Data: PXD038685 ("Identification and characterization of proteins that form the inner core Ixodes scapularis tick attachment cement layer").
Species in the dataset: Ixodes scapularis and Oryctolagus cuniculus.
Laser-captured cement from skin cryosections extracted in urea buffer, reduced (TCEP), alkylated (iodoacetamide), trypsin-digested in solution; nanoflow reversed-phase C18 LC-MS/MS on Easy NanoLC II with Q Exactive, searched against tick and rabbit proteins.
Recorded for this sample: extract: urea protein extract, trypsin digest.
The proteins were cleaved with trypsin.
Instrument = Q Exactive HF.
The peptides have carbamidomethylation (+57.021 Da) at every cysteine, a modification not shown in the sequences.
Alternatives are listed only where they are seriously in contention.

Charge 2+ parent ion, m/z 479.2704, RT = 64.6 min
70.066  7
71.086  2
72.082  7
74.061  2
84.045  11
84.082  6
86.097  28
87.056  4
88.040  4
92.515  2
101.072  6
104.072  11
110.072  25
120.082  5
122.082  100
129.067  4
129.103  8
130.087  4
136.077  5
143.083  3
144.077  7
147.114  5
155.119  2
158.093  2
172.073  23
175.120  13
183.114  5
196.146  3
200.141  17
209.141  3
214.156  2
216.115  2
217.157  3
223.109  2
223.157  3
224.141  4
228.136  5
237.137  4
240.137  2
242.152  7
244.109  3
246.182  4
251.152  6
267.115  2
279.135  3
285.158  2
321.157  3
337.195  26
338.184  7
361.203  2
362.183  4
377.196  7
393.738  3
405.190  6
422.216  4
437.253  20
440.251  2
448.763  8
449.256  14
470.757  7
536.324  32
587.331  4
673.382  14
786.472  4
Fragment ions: y(1) (175.120); y(2) (338.184); y(3) (437.253); y(4) (536.324); y(5) (673.382); y(5)^2 (337.195); y(6) (786.472); y(6)^2 (393.738); b(1) (172.073); b(2) (285.158); b(3) (422.216); y(1)-NH3 (158.093); y(2)-NH3 (321.157); b(3)-NH3 (405.190); a(1) (144.077); precursor-NH3^2 (470.757); internal HV-CO (209.141); internal LH-CO (223.157); internal HV (237.137); internal LH (251.152); immonium V (72.082); immonium Q-NH3 (84.045); immonium L/I (86.097); immonium Q (101.072); immonium H (110.072); immonium Y (136.077)
Suggested sequence: (carb)-QLHVVYR
Posterior probability: 0.90
Elemental formula: C43H68N14O11; Theoretical neutral mass: 956.5192 Da; Stretches of unproven order: none